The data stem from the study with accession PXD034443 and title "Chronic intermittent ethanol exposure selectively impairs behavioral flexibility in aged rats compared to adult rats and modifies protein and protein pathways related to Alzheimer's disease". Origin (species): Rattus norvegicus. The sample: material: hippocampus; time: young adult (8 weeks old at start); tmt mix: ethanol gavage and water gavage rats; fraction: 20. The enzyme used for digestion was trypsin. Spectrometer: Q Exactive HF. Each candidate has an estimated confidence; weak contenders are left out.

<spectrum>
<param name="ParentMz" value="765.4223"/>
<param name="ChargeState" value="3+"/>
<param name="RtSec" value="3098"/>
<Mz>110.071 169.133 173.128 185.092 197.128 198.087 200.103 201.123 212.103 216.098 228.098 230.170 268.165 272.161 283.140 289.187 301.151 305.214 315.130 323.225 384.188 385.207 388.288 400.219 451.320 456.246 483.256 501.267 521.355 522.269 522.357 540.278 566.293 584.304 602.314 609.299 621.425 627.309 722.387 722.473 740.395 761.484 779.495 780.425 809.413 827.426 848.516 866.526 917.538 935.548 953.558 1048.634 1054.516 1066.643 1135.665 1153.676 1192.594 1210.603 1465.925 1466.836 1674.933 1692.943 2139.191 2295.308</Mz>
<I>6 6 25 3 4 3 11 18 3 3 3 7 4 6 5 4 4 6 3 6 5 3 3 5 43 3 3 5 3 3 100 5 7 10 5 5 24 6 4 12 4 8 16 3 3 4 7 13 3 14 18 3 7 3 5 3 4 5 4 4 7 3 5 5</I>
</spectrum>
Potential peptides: {"SIAQTTPVAGSQSLSSGTVAK[TMTpro]": 0.99}
Mods: a TMTpro tag on K21
Molecular formula: C91[13C]7H169N25[15N]2O35
Matched intensity: 78%
Residues whose order the peaks leave open: S1-I2, P7-Q12
Labelled peaks:
* 522.357 = y2
* 451.320 = y1
* 173.128 = a2
* 621.425 = y3
* 953.558 = y7
* 201.123 = b2
* 779.495 = y5
* 935.548 = y7-H2O
* 866.526 = y6
* 722.473 = y4
* 200.103 = internal-AQ
* 584.304 = b6-H2O
* 761.484 = y5-H2O
* 848.516 = y6-H2O
* 1674.933 = y15-H2O
* 272.161 = b3
* 305.214 = intact tag
* 169.133 = internal-PV-CO
* 540.278 = internal-PVAGSQ
* 1210.603 = b13-H2O
* 602.314 = b6
* 400.219 = b4
* 1135.665 = y9-H2O
* 283.140 = internal-AQT-H2O
* 501.267 = b5
* 268.165 = internal-PVA
* 197.128 = internal-PV
* 301.151 = internal-AQT
* 740.395 = y13-NH3 2+
* 1153.676 = y9
* 1692.943 = y15
* 1048.634 = y8-H2O
* 483.256 = b5-H2O
* 1066.643 = y8
* 198.087 = internal-SQ-H2O
* 780.425 = b8-H2O
* 216.098 = internal-SQ